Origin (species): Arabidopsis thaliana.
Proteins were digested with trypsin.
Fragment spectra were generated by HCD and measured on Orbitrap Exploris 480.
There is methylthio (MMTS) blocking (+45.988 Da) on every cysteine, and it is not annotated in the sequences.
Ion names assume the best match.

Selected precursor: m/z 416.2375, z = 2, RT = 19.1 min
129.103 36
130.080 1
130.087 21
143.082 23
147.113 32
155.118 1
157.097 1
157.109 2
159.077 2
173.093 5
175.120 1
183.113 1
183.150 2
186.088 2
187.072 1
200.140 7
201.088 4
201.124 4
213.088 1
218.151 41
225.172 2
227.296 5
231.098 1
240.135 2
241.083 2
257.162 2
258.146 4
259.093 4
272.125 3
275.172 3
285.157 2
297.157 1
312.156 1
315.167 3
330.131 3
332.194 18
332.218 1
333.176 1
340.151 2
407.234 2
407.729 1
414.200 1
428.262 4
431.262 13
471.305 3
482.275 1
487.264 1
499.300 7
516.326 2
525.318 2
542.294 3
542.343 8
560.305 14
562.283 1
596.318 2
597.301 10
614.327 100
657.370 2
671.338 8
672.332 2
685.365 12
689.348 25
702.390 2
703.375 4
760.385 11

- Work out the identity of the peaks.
  147.113,y(1) +K
218.151,y(2) +A
333.176,y(3) +D
562.283,y(6) +SAA
428.262,b(4)
499.300,b(5) +A
614.327,b(6) +D
685.365,b(7) +A
129.103,y(1)-H2O
130.087,y(1)-NH3
200.140,y(2)-H2O
201.124,y(2)-NH3
315.167,y(3)-H2O
482.275,b(5)-NH3
596.318,b(6)-H2O
597.301,b(6)-NH3
471.305,a(5)
657.370,a(7)
407.234,parent-H2O²⁺
407.729,parent-NH3²⁺
143.082,internal AA
159.077,internal SA
187.072,internal AD

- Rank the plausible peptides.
  RISAADAK
ID confidence: high, 99%
Runners-up: none